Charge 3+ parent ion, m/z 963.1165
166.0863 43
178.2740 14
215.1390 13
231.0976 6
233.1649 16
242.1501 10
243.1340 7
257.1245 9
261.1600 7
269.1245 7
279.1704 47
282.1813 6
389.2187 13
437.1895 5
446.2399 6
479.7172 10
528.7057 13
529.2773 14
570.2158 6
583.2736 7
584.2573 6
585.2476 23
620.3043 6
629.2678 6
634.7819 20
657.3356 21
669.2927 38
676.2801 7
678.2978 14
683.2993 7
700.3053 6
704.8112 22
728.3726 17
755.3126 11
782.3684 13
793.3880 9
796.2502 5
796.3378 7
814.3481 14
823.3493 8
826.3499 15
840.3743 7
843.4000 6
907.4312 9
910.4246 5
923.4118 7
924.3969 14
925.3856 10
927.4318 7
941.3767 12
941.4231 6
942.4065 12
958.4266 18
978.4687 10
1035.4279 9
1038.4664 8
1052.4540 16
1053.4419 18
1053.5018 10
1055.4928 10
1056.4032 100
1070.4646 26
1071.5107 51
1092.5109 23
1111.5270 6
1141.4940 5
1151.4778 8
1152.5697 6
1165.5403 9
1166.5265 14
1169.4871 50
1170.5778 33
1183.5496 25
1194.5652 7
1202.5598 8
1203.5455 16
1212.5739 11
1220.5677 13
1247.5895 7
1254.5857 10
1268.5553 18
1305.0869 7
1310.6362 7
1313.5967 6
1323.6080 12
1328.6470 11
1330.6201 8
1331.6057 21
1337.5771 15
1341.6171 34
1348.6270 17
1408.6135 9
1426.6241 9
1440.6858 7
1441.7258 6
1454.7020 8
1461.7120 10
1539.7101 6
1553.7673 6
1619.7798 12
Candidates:
1. FLQGT[+79.9663]QADDLVSAIQQNANHFTELF, probability 0.99
Molecular formula: C125H188N33O44P; Calculated monoisotopic mass: 2886.3226 Da; Error: +1.8 ppm; Bond coverage: 18 of 24; Protein's organism: Saccharomyces cerevisiae; Order not shown by the fragments: F1-L2, T5-Q6, S12-A13, H20-E23
Peak annotations: 166.0863 y1, 215.1390 int. EL-CO, 231.0976 int. TE, 233.1649 a2, 242.1501 int. LQ, 243.1340 int. EL, 257.1245 int. QQ, 261.1600 b2, 279.1704 y2, 389.2187 b3, 437.1895 int. NANH, 446.2399 b4, 529.2773 b5-H3PO4, 657.3356 b6-H3PO4, 728.3726 b7-H3PO4, 755.3126 b6, 793.3880 y6, 826.3499 b7, 843.4000 b8-H3PO4, 907.4312 y7, 941.3767 b8, 958.4266 b9-H3PO4, 978.4687 y8, 1056.4032 b9, 1071.5107 b10-H3PO4, 1092.5109 y9, 1141.4940 a10, 1151.4778 b10-H2O, 1169.4871 b10, 1170.5778 b11-H3PO4, 1202.5598 y10-H2O, 1203.5455 y10-NH3, 1220.5677 y10, 1268.5553 b11, 1305.0869 b23++, 1328.6470 b13-H3PO4, 1330.6201 y11-H2O, 1331.6057 y11-NH3, 1337.5771 b12-H2O, 1348.6270 y11, 1408.6135 b13-H2O, 1426.6241 b13, 1441.7258 b14-H3PO4, 1461.7120 y12, 1539.7101 b14, 1619.7798 y14

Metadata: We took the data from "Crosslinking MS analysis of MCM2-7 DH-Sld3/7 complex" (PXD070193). Source organism: Saccharomyces cerevisiae. Conditions of this sample: run type: fraction series; material: purified MCM2-7 double hexamer-Sld3/Sld7 protein complex; treatment: BS3 crosslinking; dose: 5 mM BS3; extract: tryptic peptides, size exclusion enriched crosslinked peptides; fraction: SEC fraction 7. Digestion of the proteins employed trypsin. Measured on Orbitrap Fusion Lumos.